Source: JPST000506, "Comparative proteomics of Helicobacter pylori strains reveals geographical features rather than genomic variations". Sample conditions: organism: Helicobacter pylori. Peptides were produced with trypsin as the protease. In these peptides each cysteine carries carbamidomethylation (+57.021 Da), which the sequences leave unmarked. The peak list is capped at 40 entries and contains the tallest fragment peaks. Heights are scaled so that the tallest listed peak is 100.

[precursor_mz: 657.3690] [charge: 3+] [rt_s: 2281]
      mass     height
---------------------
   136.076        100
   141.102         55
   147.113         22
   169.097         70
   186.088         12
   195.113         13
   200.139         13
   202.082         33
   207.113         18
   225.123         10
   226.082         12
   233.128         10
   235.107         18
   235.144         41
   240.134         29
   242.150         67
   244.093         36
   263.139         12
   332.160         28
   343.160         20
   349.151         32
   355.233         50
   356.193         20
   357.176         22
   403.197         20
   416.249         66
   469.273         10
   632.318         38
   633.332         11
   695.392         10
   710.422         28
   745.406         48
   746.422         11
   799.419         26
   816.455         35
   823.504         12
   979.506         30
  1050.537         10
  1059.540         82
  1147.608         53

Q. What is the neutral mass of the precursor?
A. Mass (neutral) 1969.085 Da, computed as (m/z − 1.00728) × 3.

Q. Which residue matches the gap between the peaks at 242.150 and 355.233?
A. The interval measures 113.083 and matches leucine or isoleucine (L/I), residue mass 113.084.

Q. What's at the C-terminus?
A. K = lysine.

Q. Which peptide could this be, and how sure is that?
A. {"LQILQNIPAYALSEPTAK": "99%"}

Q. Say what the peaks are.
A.
136.076  imm(Y)
141.102  internal PA-CO
147.113  y1
169.097  internal PA
200.139  y2-H2O
207.113  internal AY-CO
225.123  b2-NH3
235.107  internal AY
242.150  b2
332.160  internal PAY
355.233  b3
356.193  internal LQN
403.197  internal PAYA
416.249  y4
469.273  internal ILQN
632.318  y6
710.422  b6
745.406  y7
799.419  y8-NH3
816.455  y8
823.504  b7
979.506  y9
1050.537  y10
1147.608  y11

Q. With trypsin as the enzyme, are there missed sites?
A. Missed sites: 0.

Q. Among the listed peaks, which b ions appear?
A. b2, b3, b6 and b7.

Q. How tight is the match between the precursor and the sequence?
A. Error -1.7 ppm vs. calculated m/z 657.3701.

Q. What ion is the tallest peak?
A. The identity of the m/z 136.076 peak is imm(Y): the immonium ion of tyrosine.